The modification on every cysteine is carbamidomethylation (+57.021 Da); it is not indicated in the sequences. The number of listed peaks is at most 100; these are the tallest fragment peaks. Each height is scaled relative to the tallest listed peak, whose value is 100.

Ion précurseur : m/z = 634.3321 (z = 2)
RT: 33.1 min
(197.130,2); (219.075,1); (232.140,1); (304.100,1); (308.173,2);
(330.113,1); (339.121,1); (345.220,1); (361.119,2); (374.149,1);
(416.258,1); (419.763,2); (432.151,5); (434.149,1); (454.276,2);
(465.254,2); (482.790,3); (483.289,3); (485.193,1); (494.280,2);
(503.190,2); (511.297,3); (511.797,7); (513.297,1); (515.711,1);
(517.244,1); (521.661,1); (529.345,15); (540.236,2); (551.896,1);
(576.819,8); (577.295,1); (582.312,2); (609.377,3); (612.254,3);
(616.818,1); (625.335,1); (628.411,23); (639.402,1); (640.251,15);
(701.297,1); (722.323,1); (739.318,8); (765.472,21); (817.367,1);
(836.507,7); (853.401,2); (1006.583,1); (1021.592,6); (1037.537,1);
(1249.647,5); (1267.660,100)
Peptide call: DMGGAAHVLALGR, probability 0.99
Error: -0.5 ppm
Backbone bonds with an ion: 11 of 12
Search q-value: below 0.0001
From protein: Leucyl aminopeptidase (CCNA_03032, A0A0H3CDR6)
Residues: 255-267
Species: Caulobacter vibrioides
Order not shown by the fragments: G12-R13
Matched peaks:
232.140 y2
304.100 b3
308.173 internal AHV
345.220 y3
361.119 b4
416.258 y4
432.151 b5
454.276 y9^2+
482.790 y10^2+
483.289 y10^2+ isotope
503.190 b6
511.297 y11^2+
529.345 y5
576.819 y12^2+
612.254 a7
625.335 precursor-H2O^2+
628.411 y6
640.251 b7
739.318 b8
765.472 y7
836.507 y8
1021.592 y11
1267.660 precursor

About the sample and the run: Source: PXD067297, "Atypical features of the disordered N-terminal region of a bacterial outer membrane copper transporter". The sample analysed here came from Caulobacter vibrioides NA1000. Sample details: strain: NA1000; medium: PYE. The peptides result from digestion with trypsin. The mass spectrometer used for acquisition was timsTOF Pro.